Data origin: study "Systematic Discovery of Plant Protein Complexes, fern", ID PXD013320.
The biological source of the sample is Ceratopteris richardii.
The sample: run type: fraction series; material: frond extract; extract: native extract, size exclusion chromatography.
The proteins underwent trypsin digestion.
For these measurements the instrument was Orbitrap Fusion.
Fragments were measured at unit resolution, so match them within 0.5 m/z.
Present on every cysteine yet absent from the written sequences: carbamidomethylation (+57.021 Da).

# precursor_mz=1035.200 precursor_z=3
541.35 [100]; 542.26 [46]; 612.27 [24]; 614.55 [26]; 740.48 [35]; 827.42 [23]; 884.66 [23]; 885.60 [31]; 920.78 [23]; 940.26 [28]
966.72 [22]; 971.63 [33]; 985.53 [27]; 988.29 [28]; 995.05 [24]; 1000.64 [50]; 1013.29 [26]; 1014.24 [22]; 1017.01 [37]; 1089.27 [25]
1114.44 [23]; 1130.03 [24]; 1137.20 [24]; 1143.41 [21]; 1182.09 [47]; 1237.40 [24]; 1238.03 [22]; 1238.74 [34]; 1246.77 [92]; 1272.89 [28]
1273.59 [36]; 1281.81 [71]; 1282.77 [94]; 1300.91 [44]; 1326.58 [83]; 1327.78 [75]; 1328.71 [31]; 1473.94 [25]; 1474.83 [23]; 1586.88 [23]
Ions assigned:
mz,ion
541.35,y5
612.27,y6 +A
740.48,y8 +GA
827.42,y9 +S
884.66,y10 +G
995.05,y22++
1114.44,b11
614.55,b12++ +L
1326.58,b13 +V
1586.88,b15 +FI
1182.09,b25++
1281.81,b28++ +GAA
1237.40,b27-H2O++
1272.89,b28-H2O++
985.53,y11 or b10
1130.03,b24-H2O++ or b24-NH3++
542.26,y5 isotope
1327.78,b13 isotope
Sequences that fit:
  SAIQEAVTNAELVFITAGMGGGTGSGAAPVVAR picked at isotope +1, 90%
PTMs: none | Intensity explained: 48% | Backbone bonds with an ion: 9 of 32 | Precursor neutral mass: 3102.578 Da (M+1 peak) | Order not fixed by the main ion series: S1-E11, F14-I15, T16-T23, G26-A27, P29-R33